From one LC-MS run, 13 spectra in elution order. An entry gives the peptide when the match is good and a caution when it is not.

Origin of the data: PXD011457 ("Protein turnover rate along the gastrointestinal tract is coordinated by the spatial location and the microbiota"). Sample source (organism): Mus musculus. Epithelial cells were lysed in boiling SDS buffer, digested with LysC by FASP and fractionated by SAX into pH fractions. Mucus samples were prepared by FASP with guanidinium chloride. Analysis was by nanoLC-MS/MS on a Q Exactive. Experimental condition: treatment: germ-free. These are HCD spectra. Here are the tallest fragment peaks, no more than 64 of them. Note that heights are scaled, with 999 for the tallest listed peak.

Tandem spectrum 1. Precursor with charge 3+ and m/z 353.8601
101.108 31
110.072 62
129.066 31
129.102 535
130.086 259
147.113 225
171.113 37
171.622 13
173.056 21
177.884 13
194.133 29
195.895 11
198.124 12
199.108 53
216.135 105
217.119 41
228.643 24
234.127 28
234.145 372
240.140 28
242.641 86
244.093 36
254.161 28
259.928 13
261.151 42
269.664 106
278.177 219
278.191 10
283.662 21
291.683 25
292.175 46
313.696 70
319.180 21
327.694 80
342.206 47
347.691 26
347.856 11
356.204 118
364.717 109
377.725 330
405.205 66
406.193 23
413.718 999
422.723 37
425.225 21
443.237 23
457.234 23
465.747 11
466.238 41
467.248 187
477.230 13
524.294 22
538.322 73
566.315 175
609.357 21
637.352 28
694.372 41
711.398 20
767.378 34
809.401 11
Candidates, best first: no confident match

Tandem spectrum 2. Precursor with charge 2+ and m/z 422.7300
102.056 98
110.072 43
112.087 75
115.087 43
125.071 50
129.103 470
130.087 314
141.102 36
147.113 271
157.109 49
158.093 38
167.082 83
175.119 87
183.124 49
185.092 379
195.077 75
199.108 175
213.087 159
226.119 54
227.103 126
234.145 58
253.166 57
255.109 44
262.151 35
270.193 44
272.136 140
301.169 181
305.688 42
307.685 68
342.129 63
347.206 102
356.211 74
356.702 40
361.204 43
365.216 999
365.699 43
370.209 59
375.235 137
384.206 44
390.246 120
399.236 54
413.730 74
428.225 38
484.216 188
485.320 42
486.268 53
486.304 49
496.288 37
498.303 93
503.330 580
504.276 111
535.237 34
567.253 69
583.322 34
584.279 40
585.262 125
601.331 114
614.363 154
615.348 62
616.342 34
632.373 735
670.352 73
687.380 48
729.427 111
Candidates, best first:
1) DPELRSK (confidence 95%)
Marked peaks: 102.056 = imm E, 112.087 = imm R-NH3, 129.103 = y1-H2O, 130.087 = y1-NH3, 147.113 = y1, 185.092 = a2, 195.077 = b2-H2O, 199.108 = internal PE-CO, 213.087 = b2, 227.103 = internal PE, 234.145 = y2, 270.193 = internal LR, 307.685 = y5-H2O++, 342.129 = b3, 356.211 = y6-H2O++, 356.702 = y6-NH3++, 365.216 = y6++, 390.246 = y3, 399.236 = internal ELR, 485.320 = y4-H2O, 486.268 = internal ELRS, 486.304 = y4-NH3, 496.288 = internal PELR, 503.330 = y4, 583.322 = internal PELRS, 614.363 = y5-H2O, 615.348 = y5-NH3, 632.373 = y5, 729.427 = y6

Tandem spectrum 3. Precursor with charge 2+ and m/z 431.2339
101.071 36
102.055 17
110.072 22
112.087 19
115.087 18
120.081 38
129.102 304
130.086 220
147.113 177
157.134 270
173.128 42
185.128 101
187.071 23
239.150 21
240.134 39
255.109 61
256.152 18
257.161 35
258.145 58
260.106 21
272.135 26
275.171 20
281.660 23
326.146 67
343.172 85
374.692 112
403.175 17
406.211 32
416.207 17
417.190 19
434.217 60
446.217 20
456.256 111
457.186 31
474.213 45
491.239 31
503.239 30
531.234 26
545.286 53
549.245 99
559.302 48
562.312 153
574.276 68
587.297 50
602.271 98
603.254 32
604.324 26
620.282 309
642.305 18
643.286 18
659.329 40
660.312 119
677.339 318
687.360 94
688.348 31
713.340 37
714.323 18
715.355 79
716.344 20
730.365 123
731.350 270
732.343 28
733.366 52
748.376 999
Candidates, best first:
1) LRGEMQK (confidence 50%)
2) none of these (confidence 50%)
Marked peaks: 101.071 = imm Q, 102.055 = imm E, 112.087 = imm R-NH3, 129.102 = y1-H2O, 130.086 = y1-NH3, 147.113 = y1, 187.071 = internal GE, 257.161 = y2-H2O, 258.145 = y2-NH3, 260.106 = internal MQ, 275.171 = y2, 343.172 = internal RGE, 374.692 = y6++, 406.211 = y3, 456.256 = b4, 474.213 = internal RGEM, 559.302 = a5, 587.297 = b5, 687.360 = a6, 715.355 = b6, 730.365 = y6-H2O, 731.350 = y6-NH3, 748.376 = y6

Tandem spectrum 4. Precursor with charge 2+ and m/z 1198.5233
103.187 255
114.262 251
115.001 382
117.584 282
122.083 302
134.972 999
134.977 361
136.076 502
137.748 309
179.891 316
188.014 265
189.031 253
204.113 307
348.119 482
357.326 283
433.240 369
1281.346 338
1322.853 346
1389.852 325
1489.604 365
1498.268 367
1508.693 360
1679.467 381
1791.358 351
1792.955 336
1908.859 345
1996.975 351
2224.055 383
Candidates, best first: none found

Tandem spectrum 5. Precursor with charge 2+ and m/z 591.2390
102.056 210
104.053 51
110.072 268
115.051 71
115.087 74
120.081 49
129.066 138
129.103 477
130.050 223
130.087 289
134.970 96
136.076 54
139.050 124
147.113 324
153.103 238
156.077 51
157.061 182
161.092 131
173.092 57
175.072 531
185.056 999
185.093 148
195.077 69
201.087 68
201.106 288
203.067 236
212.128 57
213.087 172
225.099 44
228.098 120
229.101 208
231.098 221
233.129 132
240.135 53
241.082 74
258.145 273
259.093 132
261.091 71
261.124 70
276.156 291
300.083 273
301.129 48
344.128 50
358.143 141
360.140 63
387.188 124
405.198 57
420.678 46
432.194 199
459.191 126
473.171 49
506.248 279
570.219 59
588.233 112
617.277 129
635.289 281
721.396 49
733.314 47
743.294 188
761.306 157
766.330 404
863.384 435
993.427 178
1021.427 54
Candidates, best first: unknown

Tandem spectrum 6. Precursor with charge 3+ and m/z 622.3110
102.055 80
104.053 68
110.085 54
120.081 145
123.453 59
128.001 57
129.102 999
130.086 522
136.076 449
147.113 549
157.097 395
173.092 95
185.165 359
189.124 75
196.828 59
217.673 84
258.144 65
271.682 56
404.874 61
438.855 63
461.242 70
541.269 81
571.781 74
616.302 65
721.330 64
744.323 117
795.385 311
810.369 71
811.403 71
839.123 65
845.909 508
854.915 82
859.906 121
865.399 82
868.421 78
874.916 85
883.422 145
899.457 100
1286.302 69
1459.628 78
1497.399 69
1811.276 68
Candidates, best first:
1) VGSPSSRIDRADFSNEK (confidence 90%)
Marked peaks: 102.055 = imm E, 120.081 = imm F, 129.102 = a2, 130.086 = y1-NH3, 147.113 = y1, 157.097 = b2, 258.144 = y2-H2O, 541.269 = y14+++, 616.302 = parent-H2O+++, 795.385 = b15++, 810.369 = y7, 811.403 = y14++, 845.909 = y15-H2O++, 854.915 = y15++, 859.906 = b16++, 874.916 = y16-NH3++, 883.422 = y16++, 899.457 = b9

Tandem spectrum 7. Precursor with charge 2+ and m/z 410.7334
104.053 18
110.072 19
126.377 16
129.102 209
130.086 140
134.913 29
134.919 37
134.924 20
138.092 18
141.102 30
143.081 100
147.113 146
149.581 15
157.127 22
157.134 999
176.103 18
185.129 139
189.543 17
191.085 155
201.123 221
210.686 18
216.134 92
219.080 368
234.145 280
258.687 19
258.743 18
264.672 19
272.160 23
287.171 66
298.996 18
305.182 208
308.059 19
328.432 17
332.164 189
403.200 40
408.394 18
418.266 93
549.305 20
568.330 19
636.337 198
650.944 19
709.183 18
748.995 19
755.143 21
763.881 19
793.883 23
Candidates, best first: no reliable match

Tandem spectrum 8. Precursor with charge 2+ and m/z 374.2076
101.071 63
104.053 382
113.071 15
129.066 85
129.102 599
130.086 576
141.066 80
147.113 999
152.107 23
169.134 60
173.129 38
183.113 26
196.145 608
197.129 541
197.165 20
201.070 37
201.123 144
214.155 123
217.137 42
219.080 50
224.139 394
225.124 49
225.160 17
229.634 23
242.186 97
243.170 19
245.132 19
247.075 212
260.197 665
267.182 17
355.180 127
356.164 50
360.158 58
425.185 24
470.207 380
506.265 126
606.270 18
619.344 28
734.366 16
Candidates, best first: unassigned

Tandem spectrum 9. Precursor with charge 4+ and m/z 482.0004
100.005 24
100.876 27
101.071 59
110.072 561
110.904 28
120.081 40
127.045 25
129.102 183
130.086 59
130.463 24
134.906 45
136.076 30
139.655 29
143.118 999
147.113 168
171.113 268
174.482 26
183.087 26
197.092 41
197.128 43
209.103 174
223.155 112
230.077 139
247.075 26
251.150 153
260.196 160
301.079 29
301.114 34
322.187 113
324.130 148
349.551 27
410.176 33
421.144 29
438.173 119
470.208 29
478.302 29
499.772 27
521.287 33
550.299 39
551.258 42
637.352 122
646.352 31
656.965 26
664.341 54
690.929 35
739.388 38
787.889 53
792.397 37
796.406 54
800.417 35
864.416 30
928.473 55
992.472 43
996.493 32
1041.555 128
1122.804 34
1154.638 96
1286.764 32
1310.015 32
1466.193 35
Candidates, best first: unknown

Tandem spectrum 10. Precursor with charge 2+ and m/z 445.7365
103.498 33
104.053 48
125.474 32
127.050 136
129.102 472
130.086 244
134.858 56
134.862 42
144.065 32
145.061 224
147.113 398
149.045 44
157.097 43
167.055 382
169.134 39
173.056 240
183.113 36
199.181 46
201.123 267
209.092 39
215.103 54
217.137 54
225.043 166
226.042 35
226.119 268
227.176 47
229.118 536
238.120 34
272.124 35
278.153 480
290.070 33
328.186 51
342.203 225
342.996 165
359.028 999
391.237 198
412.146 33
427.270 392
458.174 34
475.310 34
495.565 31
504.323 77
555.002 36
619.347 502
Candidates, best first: not identified

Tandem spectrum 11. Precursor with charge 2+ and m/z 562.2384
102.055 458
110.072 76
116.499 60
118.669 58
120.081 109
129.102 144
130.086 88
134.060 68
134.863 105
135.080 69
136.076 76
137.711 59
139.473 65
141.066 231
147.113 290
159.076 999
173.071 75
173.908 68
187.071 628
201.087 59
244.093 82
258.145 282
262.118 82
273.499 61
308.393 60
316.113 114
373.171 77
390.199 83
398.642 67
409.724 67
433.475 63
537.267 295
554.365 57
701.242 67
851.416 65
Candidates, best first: not identified

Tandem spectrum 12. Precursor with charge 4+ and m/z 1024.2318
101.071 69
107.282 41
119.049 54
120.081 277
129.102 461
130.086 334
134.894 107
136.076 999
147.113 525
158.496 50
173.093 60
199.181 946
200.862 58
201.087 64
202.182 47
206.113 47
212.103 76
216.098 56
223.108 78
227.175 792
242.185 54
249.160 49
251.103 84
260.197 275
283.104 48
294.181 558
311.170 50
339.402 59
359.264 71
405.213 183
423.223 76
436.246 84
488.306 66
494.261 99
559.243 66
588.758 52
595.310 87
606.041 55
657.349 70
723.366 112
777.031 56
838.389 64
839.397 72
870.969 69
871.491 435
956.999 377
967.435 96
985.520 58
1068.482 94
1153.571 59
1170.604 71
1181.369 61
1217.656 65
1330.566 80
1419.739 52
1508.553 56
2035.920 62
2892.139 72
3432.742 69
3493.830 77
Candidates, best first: unassigned

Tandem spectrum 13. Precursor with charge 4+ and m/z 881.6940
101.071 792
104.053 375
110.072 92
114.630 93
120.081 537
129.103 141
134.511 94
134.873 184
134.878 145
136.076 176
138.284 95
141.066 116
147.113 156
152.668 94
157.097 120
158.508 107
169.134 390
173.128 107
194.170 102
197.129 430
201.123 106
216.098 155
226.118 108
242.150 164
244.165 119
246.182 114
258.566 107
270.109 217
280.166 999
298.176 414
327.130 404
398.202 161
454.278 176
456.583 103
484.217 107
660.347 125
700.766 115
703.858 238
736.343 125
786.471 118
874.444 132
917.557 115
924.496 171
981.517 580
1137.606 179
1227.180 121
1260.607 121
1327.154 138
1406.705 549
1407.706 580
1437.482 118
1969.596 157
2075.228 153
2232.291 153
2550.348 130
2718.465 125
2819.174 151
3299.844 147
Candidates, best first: unidentified